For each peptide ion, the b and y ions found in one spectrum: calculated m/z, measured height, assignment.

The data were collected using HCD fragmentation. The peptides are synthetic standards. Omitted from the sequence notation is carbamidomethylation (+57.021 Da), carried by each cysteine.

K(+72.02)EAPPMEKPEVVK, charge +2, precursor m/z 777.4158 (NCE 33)
> 147.11:560 <y1>
> 246.18:274 <y2>
> 330.17:700 <b2>
> 401.20:1000 <b3>
> 528.79:126 <y9²⁺>
> 571.34:391 <y5>
> 577.32:542 <y10²⁺>
> 612.84:112 <y11²⁺>
> 1056.58:560 <y9>
> 1153.63:445 <y10>
> 1224.67:128 <y11>

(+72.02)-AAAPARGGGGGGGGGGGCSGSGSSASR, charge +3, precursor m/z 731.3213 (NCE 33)
> 175.12:328 <y1>
> 215.10:123 <b2>
> 286.14:302 <b3>
> 383.19:135 <b4>
> 448.22:110 <b11²⁺>
> 454.23:129 <b5>
> 505.24:76 <b13²⁺>
> 507.25:89 <y5>
> 562.27:1000 <b15²⁺>
> 895.44:282 <b11>
> 952.46:95 <b12>
> 1123.52:183 <b15>

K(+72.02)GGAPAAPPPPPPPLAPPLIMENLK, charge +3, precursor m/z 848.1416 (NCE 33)
> 147.11:949 <y1>
> 258.14:862 <b2>
> 315.17:356 <b3>
> 374.24:268 <y3>
> 386.20:523 <b4>
> 483.26:373 <b5>
> 604.33:360 <b13²⁺>
> 959.55:264 <y18²⁺>
> 1125.63:336 <y10>
> 1207.65:1000 <b13>

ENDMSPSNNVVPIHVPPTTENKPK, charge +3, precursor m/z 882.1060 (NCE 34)
> 147.11:205 <y1>
> 244.09:87 <b2>
> 244.17:119 <y2>
> 359.12:247 <b3>
> 372.26:35 <y3>
> 457.75:30 <y8²⁺>
> 506.28:184 <y9²⁺>
> 729.41:59 <y13²⁺>
> 914.49:57 <y8>
> 1011.55:1000 <y9>
> 1034.56:219 <y19²⁺>
> 1078.08:74 <y20²⁺>
> 1110.62:134 <y10>
> 1247.67:42 <y11>
> 1457.81:363 <y13>
> 1556.88:65 <y14>

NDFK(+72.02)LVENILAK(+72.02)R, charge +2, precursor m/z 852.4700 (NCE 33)
> 175.12:579 <y1>
> 230.08:554 <b2>
> 375.24:223 <y2>
> 377.15:742 <b3>
> 446.27:439 <y3>
> 559.36:381 <y4>
> 573.30:46 <b9²⁺>
> 577.26:386 <b4>
> 672.44:159 <y5>
> 690.35:195 <b5>
> 786.48:322 <y6>
> 789.41:284 <b6>
> 915.53:916 <y7>
> 1014.59:966 <y8>
> 1127.68:1000 <y9>
> 1327.79:199 <y10>

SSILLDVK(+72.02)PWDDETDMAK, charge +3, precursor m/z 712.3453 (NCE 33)
> 147.11:180 <y1>
> 175.07:96 <b2>
> 218.15:109 <y2>
> 283.14:95 <y5²⁺>
> 288.16:415 <b3>
> 349.19:162 <y3>
> 401.24:226 <b4>
> 464.22:158 <y4>
> 514.32:113 <b5>
> 565.27:174 <y5>
> 604.25:224 <y10²⁺>
> 629.35:138 <b6>
> 694.31:129 <y6>
> 704.31:66 <y11²⁺>
> 728.42:83 <b7>
> 809.33:229 <y7>
> 924.36:424 <y8>
> 1110.44:247 <y9>
> 1207.49:1000 <y10>
> 1407.61:66 <y11>

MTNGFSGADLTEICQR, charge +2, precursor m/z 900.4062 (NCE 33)
> 175.12:195 <y1>
> 233.10:92 <b2>
> 303.18:82 <y2>
> 404.16:15 <b4>
> 463.21:363 <y3>
> 576.29:313 <y4>
> 705.33:243 <y5>
> 806.38:507 <y6>
> 919.47:553 <y7>
> 994.43:109 <b10>
> 1034.49:555 <y8>
> 1105.53:316 <y9>
> 1162.55:861 <y10>
> 1249.58:1000 <y11>
> 1396.65:236 <y12>
> 1453.67:143 <y13>

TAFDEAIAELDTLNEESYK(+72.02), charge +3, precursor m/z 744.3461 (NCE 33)
> 110.07:171 <y1²⁺>
> 173.09:471 <b2>
> 219.13:83 <y1>
> 320.16:83 <b3>
> 435.19:122 <b4>
> 564.23:108 <b5>
> 598.27:270 <y4>
> 635.27:537 <b6>
> 727.31:209 <y5>
> 748.35:251 <b7>
> 819.39:161 <b8>
> 841.36:1000 <y6>
> 948.43:150 <b9>
> 954.44:448 <y7>
> 1055.49:490 <y8>
> 1170.52:772 <y9>
> 1283.60:182 <y10>
> 1412.64:118 <y11>
> 1483.68:91 <y12>

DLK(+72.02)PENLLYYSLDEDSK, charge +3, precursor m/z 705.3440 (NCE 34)
> 147.11:364 <y1>
> 229.12:240 <b2>
> 234.14:467 <y2>
> 328.17:79 <b5²⁺>
> 349.17:278 <y3>
> 429.23:511 <b3>
> 478.21:226 <y4>
> 593.24:400 <y5>
> 655.33:73 <b5>
> 706.33:407 <y6>
> 769.37:228 <b6>
> 793.36:1000 <y7>
> 882.46:475 <b7>
> 943.46:156 <y15²⁺>
> 956.42:733 <y8>
> 995.54:68 <b8>
> 1119.48:668 <y9>
> 1232.57:178 <y10>

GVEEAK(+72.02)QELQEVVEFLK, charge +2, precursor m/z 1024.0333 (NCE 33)
> 147.11:440 <y1>
> 157.10:622 <b2>
> 260.20:390 <y2>
> 286.14:565 <b3>
> 407.27:760 <y3>
> 415.18:259 <b4>
> 486.22:395 <b5>
> 536.31:809 <y4>
> 635.38:806 <y5>
> 686.34:291 <b6>
> 734.44:353 <y6>
> 814.39:117 <b7>
> 863.49:504 <y7>
> 943.44:162 <b8>
> 991.55:615 <y8>
> 1104.63:716 <y9>
> 1233.67:1000 <y10>
> 1361.73:920 <y11>
> 1561.85:573 <y12>
> 1632.88:348 <y13>

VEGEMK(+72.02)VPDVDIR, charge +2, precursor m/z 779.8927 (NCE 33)
> 175.12:266 <y1>
> 229.12:199 <b2>
> 286.14:98 <b3>
> 288.20:550 <y2>
> 403.23:44 <y3>
> 415.18:69 <b4>
> 502.30:175 <y4>
> 546.22:34 <b5>
> 637.33:37 <y10²⁺>
> 714.38:1000 <y6>
> 746.34:63 <b6>
> 813.45:392 <y7>
> 1013.56:224 <y8>
> 1144.60:260 <y9>
> 1273.65:48 <y10>
> 1330.67:172 <y11>
> 1459.71:25 <y12>

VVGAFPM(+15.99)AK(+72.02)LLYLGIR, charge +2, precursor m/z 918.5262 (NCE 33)
> 175.12:300 <y1>
> 199.14:263 <b2>
> 256.17:506 <b3>
> 327.20:321 <b4>
> 345.22:116 <y3>
> 458.31:153 <y4>
> 621.37:298 <y5>
> 681.89:1000 <y11²⁺>
> 734.46:263 <y6>
> 847.54:275 <y7>
> 1047.66:289 <y8>
> 1118.69:416 <y9>
> 1265.73:73 <y10>
> 1362.78:829 <y11>
> 1509.85:123 <y12>
> 1637.91:83 <y14>

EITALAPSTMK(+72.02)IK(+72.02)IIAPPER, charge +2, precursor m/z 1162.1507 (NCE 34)
> 175.12:1000 <y1>
> 243.13:166 <b2>
> 344.18:141 <b3>
> 415.22:207 <b4>
> 498.27:739 <y4>
> 528.30:76 <b5>
> 569.30:414 <y5>
> 599.34:86 <b6>
> 608.32:116 <b11²⁺>
> 682.39:163 <y6>
> 795.47:123 <y7>
> 995.59:101 <y8>
> 1215.63:302 <b11>
> 1724.96:348 <y14>

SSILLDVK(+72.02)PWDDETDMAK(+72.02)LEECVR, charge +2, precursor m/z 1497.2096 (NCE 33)
> 175.12:190 <y1>
> 288.16:1000 <b3>
> 401.24:801 <b4>
> 514.32:197 <b5>
> 629.35:320 <b6>
> 728.42:119 <b7>